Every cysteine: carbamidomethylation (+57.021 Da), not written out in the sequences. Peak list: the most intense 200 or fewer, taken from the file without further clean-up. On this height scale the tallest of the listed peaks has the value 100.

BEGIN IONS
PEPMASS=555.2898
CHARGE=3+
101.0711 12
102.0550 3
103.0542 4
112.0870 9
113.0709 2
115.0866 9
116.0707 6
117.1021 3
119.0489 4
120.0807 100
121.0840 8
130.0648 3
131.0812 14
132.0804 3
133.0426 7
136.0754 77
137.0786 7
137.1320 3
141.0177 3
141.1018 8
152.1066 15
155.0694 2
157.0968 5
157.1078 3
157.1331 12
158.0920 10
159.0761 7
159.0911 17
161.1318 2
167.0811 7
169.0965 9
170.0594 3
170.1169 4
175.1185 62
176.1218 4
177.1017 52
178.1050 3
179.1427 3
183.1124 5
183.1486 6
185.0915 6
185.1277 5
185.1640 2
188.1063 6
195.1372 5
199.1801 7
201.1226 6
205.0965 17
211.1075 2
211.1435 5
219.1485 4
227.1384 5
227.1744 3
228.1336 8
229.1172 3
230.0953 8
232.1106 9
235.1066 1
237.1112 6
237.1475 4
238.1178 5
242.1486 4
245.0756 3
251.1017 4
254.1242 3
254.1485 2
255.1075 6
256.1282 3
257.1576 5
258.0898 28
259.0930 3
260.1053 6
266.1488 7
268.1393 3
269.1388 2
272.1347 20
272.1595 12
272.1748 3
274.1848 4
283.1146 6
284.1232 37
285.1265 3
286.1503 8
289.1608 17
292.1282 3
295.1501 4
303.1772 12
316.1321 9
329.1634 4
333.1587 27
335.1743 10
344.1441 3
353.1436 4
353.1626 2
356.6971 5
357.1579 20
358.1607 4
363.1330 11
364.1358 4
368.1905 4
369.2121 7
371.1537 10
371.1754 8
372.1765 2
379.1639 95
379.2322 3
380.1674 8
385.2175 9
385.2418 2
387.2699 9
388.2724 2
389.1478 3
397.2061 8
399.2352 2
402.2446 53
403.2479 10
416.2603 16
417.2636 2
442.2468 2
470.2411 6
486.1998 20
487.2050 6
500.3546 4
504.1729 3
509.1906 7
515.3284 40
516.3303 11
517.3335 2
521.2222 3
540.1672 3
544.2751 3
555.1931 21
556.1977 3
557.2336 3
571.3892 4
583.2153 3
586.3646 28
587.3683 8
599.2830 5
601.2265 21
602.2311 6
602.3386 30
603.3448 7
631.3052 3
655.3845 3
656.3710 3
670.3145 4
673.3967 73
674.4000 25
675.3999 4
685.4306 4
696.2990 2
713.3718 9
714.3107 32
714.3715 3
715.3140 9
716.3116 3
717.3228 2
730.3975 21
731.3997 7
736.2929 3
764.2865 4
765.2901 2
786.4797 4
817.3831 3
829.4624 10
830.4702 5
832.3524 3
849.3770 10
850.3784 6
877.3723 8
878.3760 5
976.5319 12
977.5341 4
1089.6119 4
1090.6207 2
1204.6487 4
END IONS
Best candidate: GFSPADIFVQWLQR (prob. 99%)
Modifications: none
Formula: C79H114N20O20
Calculated monoisotopic mass: 1662.8518 Da
Explained intensity: 31%
Bonds covered: 11 of 13
Neutral mass: 1662.848 Da
Order not fixed by the main ion series: G1-F2, P4-A5
Peak annotations: {"175.1185": "y1", "303.1772": "y2", "416.2603": "y3", "602.3386": "y4", "730.3975": "y5", "829.4624": "y6", "976.5319": "y7", "1089.6119": "y8", "1204.6487": "y9", "205.0965": "b2", "292.1282": "b3", "157.1078": "y1-H2O", "158.0920": "y1-NH3", "286.1503": "y2-NH3", "399.2352": "y3-NH3", "713.3718": "y5-NH3", "557.2336": "b6-H2O", "670.3145": "b7-H2O", "817.3831": "b8-H2O", "177.1017": "a2", "238.1178": "int(SPA-H2O)", "256.1282": "int(SPA)", "284.1232": "int(PAD)", "371.1537": "int(SPAD)", "397.2061": "int(PADI)", "544.2751": "int(PADIF)", "101.0711": "immonium Q", "112.0870": "immonium R-NH3", "120.0807": "immonium F", "159.0911": "immonium W", "121.0840": "immonium F isotope", "176.1218": "y1 isotope", "178.1050": "a2 isotope", "285.1265": "int(PAD) isotope", "417.2636": "y3 isotope", "603.3448": "y4 isotope", "714.3715": "y5-NH3 isotope", "731.3997": "y5 isotope", "830.4702": "y6 isotope", "977.5341": "y7 isotope", "1090.6207": "y8 isotope"}
Likely also present: LPCVEDYLSAILNR (3+, m/z 554.96): b2 211.1435, y2 289.1608, b3 371.1754, y3 402.2446, b4 470.2411, y4 515.3284, y5 586.3646, b5 599.2830, y6 673.3967, b6 714.3107, y7 786.4797, b7 877.3723

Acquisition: The sample under study is from Rattus norvegicus. The study defines the protein composition of scent marks deposited by female rats and compares it with voided urine and clitoral gland extracts to identify the tissue origin of scent proteins. Samples come from Brown Norway and Wistar Han laboratory females and from wild-caught females, and were analysed by label-free quantitative proteomics. The proteins had been digested by trypsin.